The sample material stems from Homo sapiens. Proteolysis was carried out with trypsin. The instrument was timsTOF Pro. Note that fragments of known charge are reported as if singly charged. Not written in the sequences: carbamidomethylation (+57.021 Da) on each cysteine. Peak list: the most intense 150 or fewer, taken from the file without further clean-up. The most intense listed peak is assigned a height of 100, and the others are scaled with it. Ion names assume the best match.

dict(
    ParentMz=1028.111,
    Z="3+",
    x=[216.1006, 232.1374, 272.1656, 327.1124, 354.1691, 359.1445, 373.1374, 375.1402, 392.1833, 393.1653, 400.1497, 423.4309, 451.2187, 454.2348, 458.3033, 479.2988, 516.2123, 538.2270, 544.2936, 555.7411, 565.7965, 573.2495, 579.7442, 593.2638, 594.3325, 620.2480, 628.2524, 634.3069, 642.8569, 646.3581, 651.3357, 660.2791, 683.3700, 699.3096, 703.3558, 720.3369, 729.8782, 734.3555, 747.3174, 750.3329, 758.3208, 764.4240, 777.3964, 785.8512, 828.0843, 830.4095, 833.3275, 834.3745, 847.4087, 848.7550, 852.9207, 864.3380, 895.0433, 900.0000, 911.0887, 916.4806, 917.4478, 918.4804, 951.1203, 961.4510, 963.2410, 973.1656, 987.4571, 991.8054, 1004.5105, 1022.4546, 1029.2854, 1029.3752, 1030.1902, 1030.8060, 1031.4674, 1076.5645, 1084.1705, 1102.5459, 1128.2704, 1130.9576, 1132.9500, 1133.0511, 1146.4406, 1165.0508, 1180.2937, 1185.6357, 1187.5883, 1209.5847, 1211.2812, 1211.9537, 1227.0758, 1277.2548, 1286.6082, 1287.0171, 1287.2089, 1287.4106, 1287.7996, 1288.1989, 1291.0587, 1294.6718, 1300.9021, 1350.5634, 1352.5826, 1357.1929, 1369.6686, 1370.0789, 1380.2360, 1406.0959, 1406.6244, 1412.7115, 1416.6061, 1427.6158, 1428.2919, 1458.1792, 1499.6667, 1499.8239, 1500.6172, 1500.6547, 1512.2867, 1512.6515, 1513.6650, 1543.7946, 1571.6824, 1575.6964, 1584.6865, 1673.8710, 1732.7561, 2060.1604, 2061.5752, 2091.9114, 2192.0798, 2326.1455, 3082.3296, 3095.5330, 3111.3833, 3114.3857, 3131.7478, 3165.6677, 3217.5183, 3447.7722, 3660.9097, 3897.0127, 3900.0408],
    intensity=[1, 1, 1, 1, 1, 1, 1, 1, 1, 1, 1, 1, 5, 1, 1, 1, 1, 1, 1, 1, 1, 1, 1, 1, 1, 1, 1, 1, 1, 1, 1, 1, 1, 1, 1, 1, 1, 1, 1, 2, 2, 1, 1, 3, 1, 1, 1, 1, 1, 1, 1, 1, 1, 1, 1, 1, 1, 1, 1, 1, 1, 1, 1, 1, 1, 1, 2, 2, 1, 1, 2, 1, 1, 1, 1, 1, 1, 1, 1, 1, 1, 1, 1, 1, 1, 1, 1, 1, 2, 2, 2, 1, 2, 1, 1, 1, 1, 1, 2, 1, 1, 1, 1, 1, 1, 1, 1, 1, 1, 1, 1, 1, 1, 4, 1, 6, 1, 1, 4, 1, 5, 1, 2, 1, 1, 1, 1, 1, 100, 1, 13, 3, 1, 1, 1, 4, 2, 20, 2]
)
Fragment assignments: 1512.6515 [y13], 833.3275 [b6], 1352.5826 [b10], 1499.6667 [b11], 750.3329 [b11 2+], 785.8512 [b12 2+], 834.3745 [b13 2+], 3082.3296 [precursor], 1513.6650 [y13 M+1]
ID: KYCEHDFQMLFAPCCGSCGEFIIGR, 0.60